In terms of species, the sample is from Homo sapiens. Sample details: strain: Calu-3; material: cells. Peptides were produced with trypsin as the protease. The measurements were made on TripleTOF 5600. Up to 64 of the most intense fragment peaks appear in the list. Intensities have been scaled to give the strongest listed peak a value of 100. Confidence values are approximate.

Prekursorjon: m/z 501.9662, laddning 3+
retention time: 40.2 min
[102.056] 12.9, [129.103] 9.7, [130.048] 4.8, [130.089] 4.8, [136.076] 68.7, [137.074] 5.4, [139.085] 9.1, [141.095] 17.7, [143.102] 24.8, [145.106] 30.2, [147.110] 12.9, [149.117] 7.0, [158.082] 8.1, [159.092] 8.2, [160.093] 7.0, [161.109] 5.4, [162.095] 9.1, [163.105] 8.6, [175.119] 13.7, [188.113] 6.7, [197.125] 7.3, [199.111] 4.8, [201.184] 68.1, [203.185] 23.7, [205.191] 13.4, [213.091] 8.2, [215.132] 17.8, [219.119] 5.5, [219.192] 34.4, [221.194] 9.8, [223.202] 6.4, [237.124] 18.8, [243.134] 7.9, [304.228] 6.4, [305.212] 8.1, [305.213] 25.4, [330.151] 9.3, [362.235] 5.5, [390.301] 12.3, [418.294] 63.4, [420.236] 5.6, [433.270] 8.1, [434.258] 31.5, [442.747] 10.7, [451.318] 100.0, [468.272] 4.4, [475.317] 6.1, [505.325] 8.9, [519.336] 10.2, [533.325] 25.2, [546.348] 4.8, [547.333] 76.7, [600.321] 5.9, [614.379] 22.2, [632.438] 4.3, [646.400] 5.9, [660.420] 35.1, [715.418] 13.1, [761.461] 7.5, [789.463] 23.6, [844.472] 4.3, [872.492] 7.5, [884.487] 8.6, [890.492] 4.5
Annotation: 451.318 y1 | 614.379 y2 | 715.418 y3 | 844.472 y4 | 418.294 b1 | 547.333 b2 | 660.420 b3 | 789.463 b4 | 872.492 b5-H2O | 390.301 a1 | 519.336 a2 | 243.134 internal EL | 102.056 immonium E | 136.076 immonium Y | 305.212 whole tag
Interpretation: [iTRAQ8plex]-IELETYK[iTRAQ8plex], near certain
Modified residues: an iTRAQ 8-plex tag on the N-terminus and an iTRAQ 8-plex tag on K7
Error: -2.5 ppm
Intensity explained: 44%
Backbone bonds with an ion: 6 of 6
From protein: Coiled-coil domain-containing protein 6 (CCDC6, Q16204)
Measured neutral mass: 1502.877 Da
Residues the ladder does not order: none